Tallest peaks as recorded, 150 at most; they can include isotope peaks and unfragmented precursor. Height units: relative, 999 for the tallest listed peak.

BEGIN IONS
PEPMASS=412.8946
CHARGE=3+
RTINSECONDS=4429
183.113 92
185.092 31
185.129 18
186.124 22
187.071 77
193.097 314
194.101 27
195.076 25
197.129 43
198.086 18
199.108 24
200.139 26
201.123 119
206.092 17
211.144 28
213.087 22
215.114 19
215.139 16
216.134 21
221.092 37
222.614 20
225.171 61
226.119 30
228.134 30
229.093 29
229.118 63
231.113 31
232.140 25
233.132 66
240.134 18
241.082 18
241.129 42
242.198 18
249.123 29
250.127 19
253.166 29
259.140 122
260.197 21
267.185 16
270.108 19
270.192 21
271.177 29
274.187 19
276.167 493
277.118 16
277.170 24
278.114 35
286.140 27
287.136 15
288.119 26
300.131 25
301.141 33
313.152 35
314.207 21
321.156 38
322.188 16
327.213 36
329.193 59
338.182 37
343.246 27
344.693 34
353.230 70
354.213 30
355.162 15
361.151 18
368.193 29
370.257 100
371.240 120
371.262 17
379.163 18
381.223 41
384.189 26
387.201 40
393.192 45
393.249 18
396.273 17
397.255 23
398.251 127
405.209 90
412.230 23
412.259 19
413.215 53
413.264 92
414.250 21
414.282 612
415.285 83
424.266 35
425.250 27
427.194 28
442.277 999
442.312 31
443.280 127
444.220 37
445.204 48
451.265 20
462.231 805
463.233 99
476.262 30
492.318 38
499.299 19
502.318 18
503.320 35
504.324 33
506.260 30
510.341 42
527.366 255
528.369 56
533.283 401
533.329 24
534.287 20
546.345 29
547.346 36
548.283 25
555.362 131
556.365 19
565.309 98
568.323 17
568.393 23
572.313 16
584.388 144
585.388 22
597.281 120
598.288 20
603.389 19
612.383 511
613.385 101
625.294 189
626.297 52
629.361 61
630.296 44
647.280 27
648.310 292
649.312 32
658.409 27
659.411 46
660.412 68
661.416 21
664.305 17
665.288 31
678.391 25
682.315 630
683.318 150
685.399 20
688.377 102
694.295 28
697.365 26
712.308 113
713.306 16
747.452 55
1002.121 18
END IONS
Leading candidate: RLTAIGYGETR
Confidence: 99%
PTMs: none
Chemical formula: C53H89N17O17
Error: -0.2 ppm
Explained intensity: 62%
Bonds covered: 8 of 10
Fragment ions: 185.129 = internal AI; 186.124 = b3(2+); 187.071 = internal GE; 193.097 = internal GY-28; 194.101 = internal GY-28+i; 197.129 = internal LT-18; 215.139 = internal LT; 221.092 = internal GY; 222.614 = y4-18(2+); 242.198 = a2; 253.166 = b2-17; 259.140 = y2-17; 270.108 = internal GET-18; 270.192 = b2; 276.167 = y2; 277.170 = y2+i; 278.114 = internal GYG; 288.119 = internal GET; 313.152 = y5(2+); 343.246 = a3; 353.230 = b3-18; 354.213 = b3-17; 371.240 = b3; 387.201 = y3-18; 405.209 = y3; 414.282 = a4; 415.285 = a4+i; 424.266 = b4-18; 425.250 = b4-17; 442.277 = b4; 443.280 = b4+i; 444.220 = y4-18; 445.204 = y4-17; 462.231 = y4; 463.233 = y4+i; 527.366 = a5; 528.369 = a5+i; 555.362 = b5; 556.365 = b5+i; 584.388 = a6; 585.388 = a6+i; 612.383 = b6; 613.385 = b6+i; 625.294 = y5; 626.297 = y5+i; 664.305 = y6-18; 665.288 = y6-17; 682.315 = y6; 683.318 = y6+i

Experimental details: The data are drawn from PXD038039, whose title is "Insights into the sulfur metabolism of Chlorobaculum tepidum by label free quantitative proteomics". Sample species: Chlorobaculum tepidum TLS. Conditions of this sample: material: whole cell lysate; time: 40 hours post incubation. Peptides were generated by digestion with trypsin. Fragmentation used: HCD.